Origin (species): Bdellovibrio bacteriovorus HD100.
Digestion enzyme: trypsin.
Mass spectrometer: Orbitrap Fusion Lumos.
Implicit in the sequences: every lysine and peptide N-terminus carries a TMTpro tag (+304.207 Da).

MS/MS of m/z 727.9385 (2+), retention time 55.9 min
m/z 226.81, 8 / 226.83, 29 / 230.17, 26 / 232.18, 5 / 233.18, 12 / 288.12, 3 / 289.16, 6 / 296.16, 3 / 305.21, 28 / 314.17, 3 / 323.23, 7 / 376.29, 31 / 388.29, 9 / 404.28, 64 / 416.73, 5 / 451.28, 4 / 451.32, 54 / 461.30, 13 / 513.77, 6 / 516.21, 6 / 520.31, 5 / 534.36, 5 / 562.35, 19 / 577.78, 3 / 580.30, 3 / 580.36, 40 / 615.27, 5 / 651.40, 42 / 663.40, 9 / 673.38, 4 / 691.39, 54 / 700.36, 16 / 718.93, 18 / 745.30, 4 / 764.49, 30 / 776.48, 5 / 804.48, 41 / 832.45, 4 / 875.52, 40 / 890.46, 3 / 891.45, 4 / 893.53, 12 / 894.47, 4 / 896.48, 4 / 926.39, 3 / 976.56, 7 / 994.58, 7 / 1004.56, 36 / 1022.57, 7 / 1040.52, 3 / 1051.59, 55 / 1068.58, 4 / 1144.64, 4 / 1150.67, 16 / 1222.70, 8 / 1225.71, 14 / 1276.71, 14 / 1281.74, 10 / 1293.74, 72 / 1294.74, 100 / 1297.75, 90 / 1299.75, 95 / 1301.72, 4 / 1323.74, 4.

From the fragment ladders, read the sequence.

The neutral mass calculated from the precursor m/z 727.9385 and charge 2+ is 1453.862 Da.

y series from the C-terminal end, starting value H2O + H+ (19.018):
y1 451.32: +432.30 = K(+304.21)
y2 580.36: +129.04 = E
y3 651.40: +71.04 = A
y4 764.49: +113.09 = L/I
y5 893.53: +129.04 = E
y6 994.58: +101.05 = T
y7 1051.59: +57.01 = G
From the end of the y ladder to the whole peptide (MH+): 403.28 = V with the terminal +304.21

Take a proton (1.007) as the start and read the b series from the N-terminus:
b1 404.28: +403.27 = V with the terminal +304.21
b2 461.30: +57.02 = G
b3 562.35: +101.05 = T
b4 691.39: +129.04 = E
b5 804.48: +113.09 = L/I
b6 875.52: +71.04 = A
b7 1004.56: +129.04 = E
From the last b ion to the whole peptide (MH+ - H2O): 432.30 = K(+304.21)

The peptide assignment is VGTELAEK, for which the calculated mass is 1453.864 Da. The mass differences alone cannot distinguish L from I.

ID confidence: confident
Peak labels:
288.12: int(GTE)
296.16: int(ELA-18)
305.21: tag ion
314.17: int(ELA)
376.29: a1
404.28: b1
451.32: y1
461.30: b2
534.36: a3
562.35: b3
580.36: y2
651.40: y3
663.40: a4
673.38: b4-18
691.39: b4
718.93: parent-18^2+
764.49: y4
776.48: a5
804.48: b5
875.52: b6
893.53: y5
976.56: y6-18
994.58: y6
1004.56: b7
1051.59: y7